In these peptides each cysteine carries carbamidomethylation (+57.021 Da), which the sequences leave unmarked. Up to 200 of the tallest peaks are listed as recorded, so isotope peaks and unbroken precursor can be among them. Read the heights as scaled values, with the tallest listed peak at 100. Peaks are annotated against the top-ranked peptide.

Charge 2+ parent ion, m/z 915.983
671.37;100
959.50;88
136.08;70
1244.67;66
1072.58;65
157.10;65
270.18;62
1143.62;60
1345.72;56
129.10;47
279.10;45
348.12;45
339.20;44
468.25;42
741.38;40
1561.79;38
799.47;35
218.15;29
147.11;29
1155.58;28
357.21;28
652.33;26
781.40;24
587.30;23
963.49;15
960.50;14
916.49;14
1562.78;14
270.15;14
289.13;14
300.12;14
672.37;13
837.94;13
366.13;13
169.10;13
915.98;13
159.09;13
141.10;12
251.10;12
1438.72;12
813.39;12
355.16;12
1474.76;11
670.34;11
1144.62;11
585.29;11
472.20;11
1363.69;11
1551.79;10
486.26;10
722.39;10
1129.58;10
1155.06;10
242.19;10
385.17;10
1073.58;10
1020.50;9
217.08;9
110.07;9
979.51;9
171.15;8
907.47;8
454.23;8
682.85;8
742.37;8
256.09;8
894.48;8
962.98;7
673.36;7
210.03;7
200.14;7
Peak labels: 147.11 is y1 +K, 218.15 is y2 +A, 671.37 is y6, 799.47 is y7 +K, 959.50 is y8 +C, 1072.58 is y9 +I, 1143.62 is y10 +A, 1244.67 is y11 +T, 1345.72 is y12 +T, 673.36 is y12(2+), 1474.76 is y13 +E, 1561.79 is y14 +S, 781.40 is y14(2+), 837.94 is y15(2+) +I, 157.10 is b1 +[+43.0058]-L, 270.18 is b2 +I, 357.21 is b3 +S, 486.26 is b4 +E, 587.30 is b5 +T, 200.14 is y2-H2O, 339.20 is b3-H2O, 468.25 is b4-H2O, 670.34 is b6-H2O, 741.38 is b7-H2O, 129.10 is a1, 242.19 is a2, 907.47 is prec-NH3(2+), 915.98 is prec(2+), 217.08 is internal SE, 289.13 is internal CK, 355.16 is internal PEQ, 454.23 is internal PEQV, 672.37 is y6 13C, 916.49 is prec(2+) 13C, 960.50 is y8 13C, 1144.62 is y10 13C, 1562.78 is y14 13C
Likeliest peptide: [+43.0058]-LISETTAICKPEQVAK - 0.90
Modified residues: carbamylation on the N-terminus
Chemical formula: C78H135N21O27S
Calculated mass: 1829.9557 Da
Cleavages seen: 12 of 15
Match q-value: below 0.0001
Protein: 3-ketodihydrosphingosine reductase (Kdsr, Q6GV12)
Position in protein: 237-252
Organism: Mus musculus

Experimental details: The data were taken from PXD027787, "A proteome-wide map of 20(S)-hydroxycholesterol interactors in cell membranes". The sample material stems from Mus musculus. Sample conditions: strain: NIH3T3; material: cell lysate; extract: biotinylated 20(S)-hydroxycholesterol probe pulldown. The digest was prepared with trypsin. Which fragmentation method? HCD.